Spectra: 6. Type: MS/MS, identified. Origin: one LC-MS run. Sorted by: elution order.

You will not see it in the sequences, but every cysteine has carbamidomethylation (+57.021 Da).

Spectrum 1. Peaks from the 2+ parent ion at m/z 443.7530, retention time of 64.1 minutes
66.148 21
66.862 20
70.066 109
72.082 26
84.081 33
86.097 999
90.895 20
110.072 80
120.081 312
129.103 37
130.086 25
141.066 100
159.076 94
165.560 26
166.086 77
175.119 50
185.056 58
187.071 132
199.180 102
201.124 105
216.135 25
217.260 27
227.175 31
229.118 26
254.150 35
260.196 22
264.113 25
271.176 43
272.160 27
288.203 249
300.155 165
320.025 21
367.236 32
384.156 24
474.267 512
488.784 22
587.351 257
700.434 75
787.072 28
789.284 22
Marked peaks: Imm-L/I (86.10), a(2) (159.08), y(1) (175.12), b(2) (187.07), int(LI-CO) (199.18), int(DL-CO) (201.12), int(LI) (227.18), int(DL) (229.12), y(2)-NH3 (271.18), a(3) (272.16), y(2) (288.20), b(3) (300.16), y(4) (474.27), y(5) (587.35), y(6) (700.43)
Plausible peptides: {"ADLIGEIR": "secure, 99%"}

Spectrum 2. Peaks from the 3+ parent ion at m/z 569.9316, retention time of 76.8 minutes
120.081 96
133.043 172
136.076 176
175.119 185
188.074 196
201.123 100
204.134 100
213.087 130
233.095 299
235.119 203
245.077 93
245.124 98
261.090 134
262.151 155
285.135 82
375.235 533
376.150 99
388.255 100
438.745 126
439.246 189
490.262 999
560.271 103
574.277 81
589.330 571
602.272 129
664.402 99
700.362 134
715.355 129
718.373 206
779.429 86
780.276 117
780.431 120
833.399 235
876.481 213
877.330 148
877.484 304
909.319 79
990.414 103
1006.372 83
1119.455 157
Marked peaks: Imm-F (120.08), Imm-C(cam) (133.04), Imm-Y (136.08), y(1) (175.12), int(LS) (201.12), int(PH) (235.12), int(DE) (245.08), y(2)-NH3 (245.12), y(2) (262.15), int(HF) (285.14), y(3) (375.24), y(4) (490.26), y(5) (589.33), int(PHFGY) (602.27), y(6)-H2O (700.36), b(6) (715.36), y(6) (718.37), y(7) (833.40), b(8) (990.41), b(9) (1119.46)
Plausible peptides: {"IPHFGYCDEVDLSR": "secure, 99%"}
Probable co-eluting peptide: MEPDYLALGK, 2+, precursor 568.79. Ions: y(2) (204.13), b(2) (261.09), y(4) (388.26), y(6) (664.40), y(7) (779.43), y(8) (876.48)

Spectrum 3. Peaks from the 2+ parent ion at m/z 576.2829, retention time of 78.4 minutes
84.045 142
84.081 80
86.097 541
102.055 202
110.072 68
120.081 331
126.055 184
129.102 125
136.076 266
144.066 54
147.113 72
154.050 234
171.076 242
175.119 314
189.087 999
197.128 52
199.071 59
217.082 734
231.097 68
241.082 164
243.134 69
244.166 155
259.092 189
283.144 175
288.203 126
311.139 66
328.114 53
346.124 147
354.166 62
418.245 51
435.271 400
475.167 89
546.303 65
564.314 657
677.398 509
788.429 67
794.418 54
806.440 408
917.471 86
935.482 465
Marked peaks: Imm-E-H2O (84.05), Imm-L/I (86.10), Imm-E (102.06), Imm-F (120.08), y(1) (175.12), a(2) (189.09), b(2)-H2O (199.07), b(2) (217.08), int(EE-CO) (231.10), int(EE-H2O) (241.08), int(EI) (243.13), int(EE) (259.09), y(2) (288.20), b(3)-H2O (328.11), b(3) (346.12), y(3)-NH3 (418.25), y(3) (435.27), b(4) (475.17), y(4)-H2O (546.30), y(4) (564.31), y(5) (677.40), y(6)-H2O (788.43), y(6) (806.44), y(7)-H2O (917.47), y(7) (935.48)
Plausible peptides: {"SEEEIEFLR": "secure, 99%"}

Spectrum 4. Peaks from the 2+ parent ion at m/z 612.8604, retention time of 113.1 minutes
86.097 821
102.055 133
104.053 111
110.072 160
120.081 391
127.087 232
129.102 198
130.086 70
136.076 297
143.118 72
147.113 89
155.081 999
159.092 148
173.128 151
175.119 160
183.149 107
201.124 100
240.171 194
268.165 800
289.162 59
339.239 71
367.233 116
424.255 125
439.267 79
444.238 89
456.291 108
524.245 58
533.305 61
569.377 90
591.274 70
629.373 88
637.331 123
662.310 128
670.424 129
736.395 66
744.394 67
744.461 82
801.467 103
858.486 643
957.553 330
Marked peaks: Imm-L/I (86.10), a(2) (127.09), b(2) (155.08), int(SL-CO) (173.13), y(1) (175.12), int(SL) (201.12), a(3) (240.17), b(3) (268.17), a(4) (339.24), b(4) (367.23), int(PLVN) (424.26), y(8) (858.49), y(9) (957.55)
Plausible peptides: {"GPLVNASLRAAR": "probable, 90%"}

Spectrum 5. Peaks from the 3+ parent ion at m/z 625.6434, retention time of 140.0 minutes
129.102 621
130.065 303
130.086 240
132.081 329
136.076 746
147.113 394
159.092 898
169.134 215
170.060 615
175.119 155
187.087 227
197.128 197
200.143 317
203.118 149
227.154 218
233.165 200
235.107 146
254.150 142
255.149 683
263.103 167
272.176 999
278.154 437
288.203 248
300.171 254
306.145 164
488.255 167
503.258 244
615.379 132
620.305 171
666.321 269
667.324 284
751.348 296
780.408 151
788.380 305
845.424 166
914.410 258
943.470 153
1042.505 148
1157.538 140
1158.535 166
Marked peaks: y(1)-H2O (129.10), y(1)-NH3 (130.09), Imm-Y (136.08), y(1) (147.11), Imm-W (159.09), a(2) (272.18), y(2) (278.15), b(2) (300.17), int(FGT) (306.15), y(4)-NH3 (488.26), y(5) (620.31), y(6) (751.35), y(13)++ (788.38), y(7) (914.41), y(8) (1042.51), y(9) (1157.54), y(9) isotope (1158.54)
Plausible peptides: {"WLFGTIDKYMDQVMK": "secure, 99%"}

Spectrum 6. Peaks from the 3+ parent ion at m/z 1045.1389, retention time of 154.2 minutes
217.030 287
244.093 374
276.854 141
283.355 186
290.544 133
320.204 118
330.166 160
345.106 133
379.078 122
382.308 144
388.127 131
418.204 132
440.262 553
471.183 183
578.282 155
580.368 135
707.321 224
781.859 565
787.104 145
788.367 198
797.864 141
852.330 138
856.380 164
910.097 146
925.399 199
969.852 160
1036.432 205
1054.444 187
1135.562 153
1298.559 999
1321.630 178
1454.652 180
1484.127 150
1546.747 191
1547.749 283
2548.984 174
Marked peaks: b(3) (345.11), y(5) (578.28), y(6) (707.32), y(8) (925.40), y(9)-H2O (1036.43), y(9) (1054.44), y(11) (1298.56), y(13) (1454.65)
Plausible peptides: {"DDNPVVFLENELMYGVPFEMSEESQSK": "probable, 90%"}

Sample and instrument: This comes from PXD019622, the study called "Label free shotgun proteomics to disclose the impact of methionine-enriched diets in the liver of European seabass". The origin of the sample is Dicentrarchus labrax. Experimental condition: material: liver; time: 85 days of feeding. The digestion used trypsin. The instrument was Q Exactive.